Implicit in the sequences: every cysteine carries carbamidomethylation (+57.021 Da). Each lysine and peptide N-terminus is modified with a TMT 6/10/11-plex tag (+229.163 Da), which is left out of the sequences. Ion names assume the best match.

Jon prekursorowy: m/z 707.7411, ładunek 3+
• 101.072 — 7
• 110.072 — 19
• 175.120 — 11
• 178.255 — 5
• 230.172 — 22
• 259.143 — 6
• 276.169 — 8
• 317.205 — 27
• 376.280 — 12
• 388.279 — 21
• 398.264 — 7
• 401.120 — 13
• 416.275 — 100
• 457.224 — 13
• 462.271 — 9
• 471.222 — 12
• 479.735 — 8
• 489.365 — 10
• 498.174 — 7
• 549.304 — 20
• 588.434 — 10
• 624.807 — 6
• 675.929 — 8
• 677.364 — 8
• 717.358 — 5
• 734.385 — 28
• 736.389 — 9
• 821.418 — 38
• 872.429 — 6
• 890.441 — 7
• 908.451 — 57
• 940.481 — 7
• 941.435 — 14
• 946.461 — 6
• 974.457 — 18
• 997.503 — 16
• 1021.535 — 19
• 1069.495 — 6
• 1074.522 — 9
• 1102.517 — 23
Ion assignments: {"376.28": "y(1) +K", "489.37": "y(2) +L", "588.43": "y(3) +V", "317.21": "b(1) +S", "736.39": "b(5)", "940.48": "b(7) +FG", "997.50": "b(8) +G", "624.81": "b(10)^2 +HN", "110.07": "imm H", "230.17": "intact tag"}
Likeliest peptide: SNTFGFGGHNATIVLK
Est. probability: 99%
Mods: only the fixed ones
Formula: C91[13C]8H155N23[15N]2O26
Monoisotopic mass: 2120.1784 Da
Bonds covered: 8 of 15
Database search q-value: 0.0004
Species: Desulfitobacterium hafniense
Observed mass: 2120.201 Da
Specificity: one end was not made by the enzyme

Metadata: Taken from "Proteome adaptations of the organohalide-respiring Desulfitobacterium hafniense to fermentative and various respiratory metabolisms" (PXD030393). In terms of species, the sample is from Desulfitobacterium hafniense DCB-2. Experimental condition: strain: DCB-2; material: cells; extract: OFF-Gel peptide fraction; fraction: 12. The enzyme used for digestion was trypsin. Acquired on Orbitrap Fusion Lumos with HCD.